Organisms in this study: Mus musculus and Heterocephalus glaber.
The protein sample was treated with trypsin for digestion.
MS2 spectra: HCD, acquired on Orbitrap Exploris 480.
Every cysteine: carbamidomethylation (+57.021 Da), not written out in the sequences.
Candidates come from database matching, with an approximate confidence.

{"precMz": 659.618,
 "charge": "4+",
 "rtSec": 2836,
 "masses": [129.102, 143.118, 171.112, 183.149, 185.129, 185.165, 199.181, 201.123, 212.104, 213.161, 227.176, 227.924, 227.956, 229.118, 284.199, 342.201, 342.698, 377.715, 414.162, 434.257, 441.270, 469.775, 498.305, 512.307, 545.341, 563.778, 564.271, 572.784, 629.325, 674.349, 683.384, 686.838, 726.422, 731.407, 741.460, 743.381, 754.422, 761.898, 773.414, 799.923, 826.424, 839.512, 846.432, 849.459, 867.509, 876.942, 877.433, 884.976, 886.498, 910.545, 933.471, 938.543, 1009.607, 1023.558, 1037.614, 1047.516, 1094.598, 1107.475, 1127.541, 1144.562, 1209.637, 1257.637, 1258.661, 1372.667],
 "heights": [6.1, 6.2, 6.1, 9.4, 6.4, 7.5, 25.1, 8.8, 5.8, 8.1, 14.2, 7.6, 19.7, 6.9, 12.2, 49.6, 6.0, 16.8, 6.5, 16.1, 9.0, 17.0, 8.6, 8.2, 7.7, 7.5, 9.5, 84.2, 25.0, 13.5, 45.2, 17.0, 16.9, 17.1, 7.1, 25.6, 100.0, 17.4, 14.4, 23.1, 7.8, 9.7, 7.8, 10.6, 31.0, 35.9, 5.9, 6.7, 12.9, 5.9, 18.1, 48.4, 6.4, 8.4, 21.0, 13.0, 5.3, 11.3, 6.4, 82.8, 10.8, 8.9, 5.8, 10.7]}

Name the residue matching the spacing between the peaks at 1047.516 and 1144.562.
They sit 97.046 apart, and that matches proline (P) (residue mass 97.053).

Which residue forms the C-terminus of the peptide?
K (lysine).

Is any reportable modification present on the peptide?
No, none to report.

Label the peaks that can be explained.
y5+ at 545.341, y7+ at 731.407, y8+ at 846.432, y9+ at 933.471, y10+ at 1047.516, y11+ at 1144.562, y11++ at 572.784, y12+ at 1257.637, y12++ at 629.325, y13+ at 1372.667, y13++ at 686.838, y14++ at 743.381, y15++ at 799.923, y16++ at 849.459, y17++ at 884.976, b4+ at 498.305, b6+ at 683.384, b7+ at 754.422, b7++ at 377.715, b8+ at 867.509, b8++ at 434.257, b9+ at 938.543, b9++ at 469.775, b10+ at 1037.614, y1-H2O+ at 129.102, y11-NH3+ at 1127.541, y11-H2O++ at 563.778, y11-NH3++ at 564.271, a7+ at 726.422, a8+ at 839.512, a9+ at 910.545, int AV-CO at 143.118, int AV at 171.112, int AI at 185.129, int LV-CO at 185.165, int VE-CO at 201.123, int PN at 212.104, int LV at 213.161, int VE at 229.118, int IAV at 284.199, int LVE at 342.201, int PNSD at 414.162, int VLLD at 441.270

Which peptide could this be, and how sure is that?
1) RLVEQGAIAVLLDLPNSDGEAQAKK, probability 0.99
Probably co-isolated: ILTEAEIDAHLVALAERD [z=3] - b2+ at 227.176, y6+ at 674.349, y7+ at 773.414, y8+ at 886.498, y9+ at 1023.558, y10+ at 1094.598